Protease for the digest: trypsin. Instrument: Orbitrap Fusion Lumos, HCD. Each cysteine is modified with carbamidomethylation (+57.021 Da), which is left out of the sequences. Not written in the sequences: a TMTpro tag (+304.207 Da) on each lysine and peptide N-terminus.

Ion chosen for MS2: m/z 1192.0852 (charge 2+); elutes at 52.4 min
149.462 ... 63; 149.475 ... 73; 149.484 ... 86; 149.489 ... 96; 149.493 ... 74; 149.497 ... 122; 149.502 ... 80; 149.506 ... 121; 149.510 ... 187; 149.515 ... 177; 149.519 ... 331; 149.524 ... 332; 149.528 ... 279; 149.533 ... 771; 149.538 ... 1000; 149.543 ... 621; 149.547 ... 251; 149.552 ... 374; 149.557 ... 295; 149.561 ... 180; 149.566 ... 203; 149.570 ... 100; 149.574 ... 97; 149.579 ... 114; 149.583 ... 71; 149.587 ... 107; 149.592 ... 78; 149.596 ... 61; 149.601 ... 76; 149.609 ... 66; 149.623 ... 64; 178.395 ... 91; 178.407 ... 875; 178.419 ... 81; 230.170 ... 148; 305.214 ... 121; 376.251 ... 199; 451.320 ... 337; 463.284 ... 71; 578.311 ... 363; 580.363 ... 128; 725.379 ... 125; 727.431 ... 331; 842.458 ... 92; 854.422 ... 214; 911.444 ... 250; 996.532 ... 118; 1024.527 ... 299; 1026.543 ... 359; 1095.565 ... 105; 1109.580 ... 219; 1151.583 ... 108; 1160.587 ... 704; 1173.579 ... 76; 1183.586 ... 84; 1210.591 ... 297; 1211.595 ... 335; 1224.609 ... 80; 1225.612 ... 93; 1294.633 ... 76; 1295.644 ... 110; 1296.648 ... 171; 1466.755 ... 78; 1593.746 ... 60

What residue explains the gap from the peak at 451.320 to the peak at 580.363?
Subtraction gives 129.043, which matches the residue mass of glutamate (E) (129.043).

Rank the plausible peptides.
ASDFEGIADM(ox)PSDFEK (confidence 99%)

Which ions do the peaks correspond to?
{"305.21": "cleaved tag", "376.25": "b_1", "451.32": "y_1", "463.28": "b_2", "578.31": "b_3", "580.36": "y_2", "725.38": "b_4", "727.43": "y_3", "842.46": "y_4", "854.42": "b_5", "911.44": "b_6", "996.53": "a_7", "1024.53": "b_7", "1026.54": "y_6", "1095.57": "b_8", "1109.58": "y_7-CH4SO", "1173.58": "y_7", "1210.59": "b_9", "1211.60": "b_9 M+1", "1224.61": "y_8-CH4SO", "1225.61": "y_8-CH4SO M+1", "1295.64": "y_9-CH4SO", "1296.65": "y_9-CH4SO M+1"}

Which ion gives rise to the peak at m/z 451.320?
m/z 451.320 is labelled y_1, which refers to the last residue (K), charge 1+.

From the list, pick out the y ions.
y1, y2, y3, y4, y6 and y7.

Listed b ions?
b1, b2, b3, b4, b5, b6, b7, b8 and b9.

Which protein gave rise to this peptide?
5'-3' exoribonuclease 2 (XRN2, Q9H0D6), residues 572 to 587.